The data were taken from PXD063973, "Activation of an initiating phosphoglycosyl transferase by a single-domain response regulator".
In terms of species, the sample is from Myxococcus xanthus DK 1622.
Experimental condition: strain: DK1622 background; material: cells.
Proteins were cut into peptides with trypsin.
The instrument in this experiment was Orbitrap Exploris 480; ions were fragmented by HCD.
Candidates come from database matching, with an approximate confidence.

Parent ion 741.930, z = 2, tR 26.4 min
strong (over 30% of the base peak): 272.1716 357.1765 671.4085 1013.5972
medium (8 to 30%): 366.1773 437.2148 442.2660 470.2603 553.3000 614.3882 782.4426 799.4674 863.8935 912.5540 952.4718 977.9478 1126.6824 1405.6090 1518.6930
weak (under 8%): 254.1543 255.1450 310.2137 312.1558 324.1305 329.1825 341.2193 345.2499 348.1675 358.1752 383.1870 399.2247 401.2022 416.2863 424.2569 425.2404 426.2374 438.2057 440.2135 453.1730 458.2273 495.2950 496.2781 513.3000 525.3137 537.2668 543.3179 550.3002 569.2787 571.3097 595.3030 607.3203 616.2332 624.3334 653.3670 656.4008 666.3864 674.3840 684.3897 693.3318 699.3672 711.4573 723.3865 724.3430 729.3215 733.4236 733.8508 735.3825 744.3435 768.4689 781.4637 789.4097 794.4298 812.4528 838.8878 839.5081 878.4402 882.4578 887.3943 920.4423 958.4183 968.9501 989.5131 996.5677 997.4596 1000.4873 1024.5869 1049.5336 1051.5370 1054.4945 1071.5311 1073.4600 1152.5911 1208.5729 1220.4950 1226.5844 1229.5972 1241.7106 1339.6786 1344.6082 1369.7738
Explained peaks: 345.2499 y3 +VVK, 416.2863 y4 +A, 614.3882 y6 +PT, 671.4085 y7 +G, 799.4674 y8 +Q, 912.5540 y9 +I, 1013.5972 y10 +T, 1126.6824 y11 +I, 1241.7106 y12 +D, 1369.7738 y14 +GA, 357.1765 b4, 470.2603 b5 +I, 571.3097 b6 +T, 684.3897 b7 +I, 812.4528 b8 +Q, 781.4637 y8-H2O, 782.4426 y8-NH3, 996.5677 y10-NH3, 553.3000 b6-H2O, 666.3864 b7-H2O, 329.1825 a4, 442.2660 a5, 543.3179 a6, 656.4008 a7, 733.4236 prec-NH3++, 401.2022 int(ADIT)
Match: LGADITIQGPTAVVK (99%)
Modifications: none
Calculated monoisotopic mass: 1481.8453 Da
Cleavages seen: 10 of 14
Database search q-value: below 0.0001
Protein's organism: Myxococcus xanthus
Neutral mass: 1481.845 Da
Looks chimeric with: DLHALGQFDGTALYEHADPR, 3+, precursor 742.69. Ions: 272.1716 y2, 366.1773 b3, 437.2148 b4, 550.3002 b5, 607.3203 b6, 735.3825 b7, 1000.4873 y8, 1054.4945 b10, 1226.5844 b12, 1229.5972 y11